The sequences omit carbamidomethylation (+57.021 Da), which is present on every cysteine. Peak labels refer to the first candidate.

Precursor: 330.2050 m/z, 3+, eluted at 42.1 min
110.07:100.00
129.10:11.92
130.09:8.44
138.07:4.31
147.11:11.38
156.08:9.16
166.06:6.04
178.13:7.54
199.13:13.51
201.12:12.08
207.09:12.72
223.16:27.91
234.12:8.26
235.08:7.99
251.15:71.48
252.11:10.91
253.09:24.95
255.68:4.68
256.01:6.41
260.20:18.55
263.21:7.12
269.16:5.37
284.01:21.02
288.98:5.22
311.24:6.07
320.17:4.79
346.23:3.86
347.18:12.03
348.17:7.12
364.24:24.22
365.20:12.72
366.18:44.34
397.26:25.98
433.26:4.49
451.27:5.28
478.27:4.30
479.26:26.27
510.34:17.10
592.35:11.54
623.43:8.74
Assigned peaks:
  147.11 y1 +K
  260.20 y2 +L
  397.26 y3 +H
  199.13 y3++
  510.34 y4 +L
  255.68 y4++
  623.43 y5 +L
  253.09 b2 +HN[+0.9840]
  366.18 b3 +L
  479.26 b4 +L
  592.35 b5 +L
  129.10 y1-H2O
  130.09 y1-NH3
  235.08 b2-H2O
  348.17 b3-H2O
  451.27 a4
  223.16 int. LH-CO
  251.15 int. LH
  364.24 int. LLH
  110.07 H immonium
Match: HN[+0.9840]LLLHLK
Chance of being right: 99%
Chemical formula: C46H77N13O11; Monoisotopic mass: 987.5866 Da; Precursor mass error: +6.7 ppm; Matched intensity: 74%; Taxon: Homo sapiens

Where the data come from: The analysed material came from Homo sapiens. The sample was digested using trypsin. Tandem mass spectra were obtained by HCD.